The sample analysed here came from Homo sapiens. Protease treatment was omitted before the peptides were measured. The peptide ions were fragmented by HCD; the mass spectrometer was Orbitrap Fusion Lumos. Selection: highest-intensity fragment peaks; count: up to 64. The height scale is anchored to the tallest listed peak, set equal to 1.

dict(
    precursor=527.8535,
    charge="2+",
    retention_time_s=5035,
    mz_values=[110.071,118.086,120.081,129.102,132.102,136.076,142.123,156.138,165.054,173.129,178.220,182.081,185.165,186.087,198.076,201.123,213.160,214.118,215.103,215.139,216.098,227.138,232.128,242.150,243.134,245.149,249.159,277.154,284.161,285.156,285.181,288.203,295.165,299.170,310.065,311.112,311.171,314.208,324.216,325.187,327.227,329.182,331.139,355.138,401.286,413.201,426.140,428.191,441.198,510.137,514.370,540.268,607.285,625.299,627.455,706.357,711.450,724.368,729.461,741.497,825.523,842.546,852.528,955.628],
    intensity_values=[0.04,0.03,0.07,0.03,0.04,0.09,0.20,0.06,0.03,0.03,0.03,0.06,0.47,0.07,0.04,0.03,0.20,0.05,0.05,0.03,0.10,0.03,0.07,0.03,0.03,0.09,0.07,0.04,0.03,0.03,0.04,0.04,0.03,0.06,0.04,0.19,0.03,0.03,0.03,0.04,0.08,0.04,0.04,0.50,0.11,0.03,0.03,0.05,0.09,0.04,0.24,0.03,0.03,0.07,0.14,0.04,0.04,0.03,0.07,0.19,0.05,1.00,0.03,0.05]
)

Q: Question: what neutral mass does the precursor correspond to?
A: 1053.692 Da, the result of (m/z minus 1.00728) times 2.

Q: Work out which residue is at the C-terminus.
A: Leucine or isoleucine, symbol L/I.

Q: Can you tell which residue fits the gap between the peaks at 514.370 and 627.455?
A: The gap equals 113.085 and corresponds to leucine or isoleucine (L/I), which has a residue mass of 113.084.

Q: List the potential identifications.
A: VITNILLRI
P(correct): 99%

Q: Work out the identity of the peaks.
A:
y1 132.102
y2 288.203
y3 401.286
y4 514.370
y5 627.455
y6 741.497
y7 842.546
y8 955.628
b2 213.160
b3 314.208
y7-NH3 825.523
a2 185.165
internal-IT 215.139
internal-TN 216.098
internal-ITN-H2O 311.171
internal-ITN 329.182